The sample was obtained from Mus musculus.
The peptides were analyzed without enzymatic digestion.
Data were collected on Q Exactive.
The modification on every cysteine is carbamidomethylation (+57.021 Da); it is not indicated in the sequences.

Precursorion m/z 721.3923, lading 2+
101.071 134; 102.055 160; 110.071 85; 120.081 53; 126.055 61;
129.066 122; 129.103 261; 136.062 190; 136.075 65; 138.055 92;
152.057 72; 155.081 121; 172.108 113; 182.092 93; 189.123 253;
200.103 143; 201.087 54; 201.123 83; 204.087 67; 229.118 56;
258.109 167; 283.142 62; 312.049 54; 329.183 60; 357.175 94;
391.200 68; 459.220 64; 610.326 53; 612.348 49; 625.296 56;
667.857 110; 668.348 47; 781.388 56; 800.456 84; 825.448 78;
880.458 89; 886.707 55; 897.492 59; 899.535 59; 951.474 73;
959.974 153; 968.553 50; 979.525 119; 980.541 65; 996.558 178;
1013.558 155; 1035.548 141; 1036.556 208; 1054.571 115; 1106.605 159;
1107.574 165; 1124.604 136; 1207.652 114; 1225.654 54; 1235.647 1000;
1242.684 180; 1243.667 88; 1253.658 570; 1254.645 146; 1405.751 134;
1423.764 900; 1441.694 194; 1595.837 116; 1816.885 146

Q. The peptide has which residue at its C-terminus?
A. Alanine, symbol A.

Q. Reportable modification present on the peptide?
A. No modification to report.

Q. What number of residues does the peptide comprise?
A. Its length is 14 residues.

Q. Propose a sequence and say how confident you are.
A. QATQNVRVVGAEVA - 99%

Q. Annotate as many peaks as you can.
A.
- 189.123: y2
- 800.456: y8
- 899.535: y9
- 1013.558: y10
- 1242.684: y12
- 200.103: b2
- 897.492: b8
- 996.558: b9
- 1124.604: b11
- 1253.658: b12
- 1225.654: y12-17
- 182.092: b2-18
- 283.142: b3-18
- 625.296: b6-17
- 781.388: b7-17
- 391.200: b7-17^2
- 880.458: b8-17
- 979.525: b9-17
- 1036.556: b10-17
- 1106.605: b11-18
- 1107.574: b11-17
- 1235.647: b12-18
- 667.857: b13-18^2
- 668.348: b13-17^2
- 101.071: a1
- 172.108: a2
- 129.066: int GA
- 201.087: int AE
- 201.123: int EV-28
- 229.118: int EV
- 258.109: int GAE
- 357.175: int VGAE
- 102.055: E immonium

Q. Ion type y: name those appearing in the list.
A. y2, y8, y9, y10 and y12.

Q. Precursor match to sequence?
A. The expected m/z is 721.3915, making the error +1.1 ppm.

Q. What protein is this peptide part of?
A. Pancreatic triacylglycerol lipase (Pnlip, Q6P8U6), residues 133 to 146; number of other genes with the same peptide: 1.

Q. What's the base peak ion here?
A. The peak at m/z 1235.647 is assigned to b12-18, which represents the first 12 residues (QATQNVRVVGAE), charge 1+ after loss of water.